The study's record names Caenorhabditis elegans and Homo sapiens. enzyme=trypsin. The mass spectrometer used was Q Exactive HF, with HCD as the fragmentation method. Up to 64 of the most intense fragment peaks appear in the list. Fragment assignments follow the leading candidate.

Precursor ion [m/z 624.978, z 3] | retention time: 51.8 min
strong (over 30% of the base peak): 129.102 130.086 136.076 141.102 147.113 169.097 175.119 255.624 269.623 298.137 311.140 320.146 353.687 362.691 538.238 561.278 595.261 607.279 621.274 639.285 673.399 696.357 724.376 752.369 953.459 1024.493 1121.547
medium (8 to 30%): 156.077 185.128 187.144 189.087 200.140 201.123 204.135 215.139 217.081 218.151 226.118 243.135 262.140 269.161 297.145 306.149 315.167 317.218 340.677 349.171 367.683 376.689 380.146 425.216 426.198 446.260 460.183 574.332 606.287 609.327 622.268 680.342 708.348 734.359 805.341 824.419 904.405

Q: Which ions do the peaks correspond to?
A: 320.146: b5^2, 724.376: a6, 311.140: b5-H2O^2, 752.369: b6, 147.113: y1, 129.102: y1-H2O, 1121.547: y10, 561.278: y10^2, 169.097: int PA, 639.285: b5, 621.274: b5-H2O, 141.102: int PA-CO, 538.238: b4, 1024.493: y9, 269.623: b4^2, 130.086: y1-NH3, 136.076: immonium Y, 953.459: y8, 696.357: y6, 218.151: y2, 824.419: y7, 426.198: int PAEQ, 609.327: y5, 201.123: y2-NH3, 376.689: b6^2, 317.218: y3, 187.144: int TI-CO, 734.359: b6-H2O, 446.260: y4, 425.216: b7^2, 380.146: int SYE, 200.140: y2-H2O, 367.683: b6-H2O^2, 215.139: int TI

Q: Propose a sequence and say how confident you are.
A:
  DREHTIPAEQSYEVAK 0.99

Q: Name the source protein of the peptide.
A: Actin-related protein 3 (arx-1, Q9N4I0, Caenorhabditis elegans), residues 217 to 232.

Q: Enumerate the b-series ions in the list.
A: b4, b5, b6 and b7.

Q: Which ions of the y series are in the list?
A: y1, y2, y3, y4, y5, y6, y7, y8, y9 and y10.